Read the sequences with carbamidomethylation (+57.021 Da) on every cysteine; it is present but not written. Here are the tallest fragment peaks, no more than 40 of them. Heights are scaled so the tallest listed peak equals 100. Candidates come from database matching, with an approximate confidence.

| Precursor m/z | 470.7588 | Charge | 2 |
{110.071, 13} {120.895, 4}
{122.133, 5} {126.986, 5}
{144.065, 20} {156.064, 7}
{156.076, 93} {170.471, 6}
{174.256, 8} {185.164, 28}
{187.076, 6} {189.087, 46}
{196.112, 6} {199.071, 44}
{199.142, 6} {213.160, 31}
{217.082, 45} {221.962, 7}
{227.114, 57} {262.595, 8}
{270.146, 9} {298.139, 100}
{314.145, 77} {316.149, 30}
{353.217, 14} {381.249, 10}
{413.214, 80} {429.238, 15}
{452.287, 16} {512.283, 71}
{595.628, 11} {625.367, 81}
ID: DTVLVVSAH
Confidence: almost certain
Modified residues: none; Monoisotopic mass: 939.5025 Da; Mass error: +0.5 ppm; Intensity explained: 85%; Bond coverage: 7 of 8; From protein: Coproporphyrin III ferrochelatase (cpfC, P64124); Taxon: Staphylococcus aureus; Neutral mass: 939.503 Da; Order taken from the database: D1-T2
What each peak is: 110.07 is immonium H, 156.08 is y(1), 185.16 is int. VL-CO, 189.09 is a(2), 199.07 is b(2)-H2O, 199.14 is int. VV, 213.16 is int. VL, 217.08 is b(2), 227.11 is y(2), 298.14 is b(3)-H2O, 314.15 is y(3), 316.15 is b(3), 413.21 is y(4), 429.24 is b(4), 512.28 is y(5), 625.37 is y(6)

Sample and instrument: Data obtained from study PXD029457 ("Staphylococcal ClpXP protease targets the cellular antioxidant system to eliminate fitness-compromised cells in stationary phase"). Source species: Staphylococcus aureus. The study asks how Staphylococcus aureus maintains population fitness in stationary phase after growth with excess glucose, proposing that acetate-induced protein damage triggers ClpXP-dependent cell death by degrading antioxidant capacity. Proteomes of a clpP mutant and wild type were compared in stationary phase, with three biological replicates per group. Cleaved with trypsin. Mass spectrometer: Orbitrap Fusion Lumos.